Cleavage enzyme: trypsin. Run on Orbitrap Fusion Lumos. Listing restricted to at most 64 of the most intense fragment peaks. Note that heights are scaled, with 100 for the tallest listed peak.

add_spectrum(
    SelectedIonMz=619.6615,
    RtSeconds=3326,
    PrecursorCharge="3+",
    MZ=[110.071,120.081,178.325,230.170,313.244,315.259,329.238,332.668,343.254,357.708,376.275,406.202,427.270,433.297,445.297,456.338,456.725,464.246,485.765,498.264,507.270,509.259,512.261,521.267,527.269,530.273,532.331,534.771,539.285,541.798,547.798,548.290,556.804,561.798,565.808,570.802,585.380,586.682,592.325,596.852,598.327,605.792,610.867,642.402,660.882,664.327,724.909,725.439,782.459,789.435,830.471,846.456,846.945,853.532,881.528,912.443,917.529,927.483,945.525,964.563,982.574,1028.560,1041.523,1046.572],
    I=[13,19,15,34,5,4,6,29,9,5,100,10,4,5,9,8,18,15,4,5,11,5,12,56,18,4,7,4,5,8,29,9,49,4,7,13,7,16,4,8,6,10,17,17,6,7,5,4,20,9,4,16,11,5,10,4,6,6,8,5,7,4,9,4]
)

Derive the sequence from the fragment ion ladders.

Precursor record: m/z 619.6615 | charge 3+ | neutral mass 1855.963 Da.

From a start of water plus a proton (19.018), the y ions read from the C-terminal end:
y1 376.275: +357.257 = K(+229.16)
y2 527.269: +150.994 = C(+47.98)
y3 664.327: +137.058 = H
y5 912.443: +248.116 = maybe F + T; order not shown
Intact peptide (MH+) less the final y ion: 944.53 = a gap, not read here

From a start of one proton (1.007), the b ions read from the N-terminal end:
b1 343.254: +342.247 = L/I with the terminal +229.16
b2 456.338: +113.084 = L/I
b3 585.380: +129.042 = E
b4 642.402: +57.022 = G
b5 789.435: +147.033 = M(+15.99)
b6 846.456: +57.021 = G
b7 945.525: +99.069 = V
b8 1046.572: +101.047 = T

Between the cleavages of b 1046.572 and y 664.327, by the precursor mass: 147.08 = F

So the match is (tmt)-ILEGM(ox)GVTFHC(triox)K(tmt), and its mass works out to 1855.958 Da. Note that the steps do not separate L from I.

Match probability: 0.90
What each peak is:
mz,ion
110.071,immonium H
120.081,immonium F
230.170,intact tag
315.259,a1
332.668,y3^2
343.254,b1
376.275,y1
406.202,y4^2
456.338,b2
456.725,y5^2
509.259,y2-H2O
527.269,y2
534.771,y7^2
585.380,b3
598.327,p-CH4SO^3
642.402,b4
664.327,y3
725.439,b5-CH4SO
782.459,b6-CH4SO
789.435,b5
846.456,b6
881.528,b7-CH4SO
912.443,y5
917.529,a7
945.525,b7
982.574,b8-CH4SO
1028.560,b8-H2O
1046.572,b8